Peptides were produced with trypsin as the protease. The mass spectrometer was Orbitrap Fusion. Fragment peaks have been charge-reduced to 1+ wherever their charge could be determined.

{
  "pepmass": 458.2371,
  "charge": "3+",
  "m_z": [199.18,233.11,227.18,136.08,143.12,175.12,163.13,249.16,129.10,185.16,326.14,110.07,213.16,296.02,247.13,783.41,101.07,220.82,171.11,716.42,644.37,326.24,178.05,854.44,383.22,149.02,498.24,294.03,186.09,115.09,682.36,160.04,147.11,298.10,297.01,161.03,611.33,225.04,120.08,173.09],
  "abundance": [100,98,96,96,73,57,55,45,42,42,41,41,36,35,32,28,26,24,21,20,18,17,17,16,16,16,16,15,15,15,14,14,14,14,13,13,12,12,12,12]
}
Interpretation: AVYGQATALDAHR, very strong, 99%
PTMs: none
Precursor error: -0.0 ppm
Matched intensity: 32%
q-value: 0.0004
Assigned peaks:
imm. Q 101.07
imm. H 110.07
imm. Y 136.08
a2 143.12
b2 171.11
y1 175.12
y3 383.22
y4 498.24
y5 611.33
y6 682.36
y7 783.41
y8 854.44